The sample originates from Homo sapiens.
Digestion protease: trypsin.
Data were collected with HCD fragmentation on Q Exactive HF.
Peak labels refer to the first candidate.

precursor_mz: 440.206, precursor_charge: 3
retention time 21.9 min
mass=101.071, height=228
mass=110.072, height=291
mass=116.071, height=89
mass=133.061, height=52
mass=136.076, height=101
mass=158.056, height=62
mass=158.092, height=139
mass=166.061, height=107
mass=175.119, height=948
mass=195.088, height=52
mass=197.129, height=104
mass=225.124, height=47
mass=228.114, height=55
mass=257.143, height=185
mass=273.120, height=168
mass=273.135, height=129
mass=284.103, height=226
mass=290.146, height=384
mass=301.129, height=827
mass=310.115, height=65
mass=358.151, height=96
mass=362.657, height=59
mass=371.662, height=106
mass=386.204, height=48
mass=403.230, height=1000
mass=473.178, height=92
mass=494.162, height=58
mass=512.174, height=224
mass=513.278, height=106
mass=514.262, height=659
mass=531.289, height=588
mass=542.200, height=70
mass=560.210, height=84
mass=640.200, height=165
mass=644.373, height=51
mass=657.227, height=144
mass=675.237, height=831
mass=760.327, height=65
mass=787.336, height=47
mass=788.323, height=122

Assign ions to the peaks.
175.119: y1 +R, 290.146: y2 +D, 403.230: y3 +L, 531.289: y4 +Q, 644.373: y5 +L, 301.129: b2 +YH, 358.151: b3 +G, 473.178: b4 +D, 560.210: b5 +S, 675.237: b6 +D, 788.323: b7 +L, 158.092: y1-NH3, 273.120: y2-NH3, 386.204: y3-NH3, 513.278: y4-H2O, 514.262: y4-NH3, 257.143: y4-H2O(2+), 542.200: b5-H2O, 657.227: b6-H2O, 273.135: a2, 760.327: a7, 195.088: internal-HG, 310.115: internal-HGD, 101.071: immonium Q, 110.072: immonium H, 136.076: immonium Y

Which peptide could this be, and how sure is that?
YHGDSDLQLDR
Confidence in the match: almost certain

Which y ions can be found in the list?
y1, y2, y3, y4 and y5.